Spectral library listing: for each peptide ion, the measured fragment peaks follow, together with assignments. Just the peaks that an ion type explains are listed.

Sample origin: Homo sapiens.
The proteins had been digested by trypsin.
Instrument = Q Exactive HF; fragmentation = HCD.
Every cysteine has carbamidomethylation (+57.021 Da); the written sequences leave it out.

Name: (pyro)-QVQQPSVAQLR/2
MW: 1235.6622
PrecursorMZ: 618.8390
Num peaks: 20
86.097 261 L/I immonium
101.071 365 Q immonium
175.119 162 y1
183.113 154 a2
185.092 44 internal PS
211.107 141 b2
228.134 62 internal VQ
257.124 165 internal QQ
284.161 85 internal PSV
288.203 69 y2
311.171 44 a3
339.166 525 b3
356.192 121 internal VQQ
385.729 90 y7 2+
440.753 73 y8-H2O 2+
467.226 80 b4
487.302 190 y4
586.368 47 y5
770.452 999 y7
898.508 74 y8
Estimated confidence: 99%

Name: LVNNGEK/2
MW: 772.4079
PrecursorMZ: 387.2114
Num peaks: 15
72.081 356 V immonium
84.045 32 E-H2O immonium
84.081 73 K-NH3 immonium
86.097 999 L/I immonium
102.055 47 E immonium
129.102 143 y1-H2O
130.086 43 y1-NH3
147.113 139 y1
185.165 635 a2
213.160 130 b2
258.146 37 y2-H2O
333.177 119 y3
544.237 71 y5-NH3
561.262 235 y5
660.331 122 y6
Estimated confidence: 95%

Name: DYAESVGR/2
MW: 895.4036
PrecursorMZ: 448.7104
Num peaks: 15
72.081 377 V immonium
84.045 111 E-H2O immonium
88.040 56 a1
102.055 122 E immonium
112.087 54 R-NH3 immonium
136.076 326 Y immonium
173.092 50 internal AE-CO
175.119 203 y1
201.087 60 internal AE
232.140 54 y2
251.103 999 a2
279.098 239 b2
418.242 251 y4
547.284 248 y5
618.321 504 y6
Estimated confidence: 99%

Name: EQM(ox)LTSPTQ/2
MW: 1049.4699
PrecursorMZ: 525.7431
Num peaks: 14
84.045 204 E-H2O immonium
86.097 398 L/I immonium
101.071 152 Q immonium
102.055 167 a1
129.066 128 y1-H2O
130.050 460 y1-NH3
147.076 999 y1
240.098 159 b2-H2O
248.124 151 y2
258.109 169 b2
327.168 205 y3-H2O
345.177 233 y3
387.133 469 b3-H2O
432.210 92 y4
Estimated confidence: 99%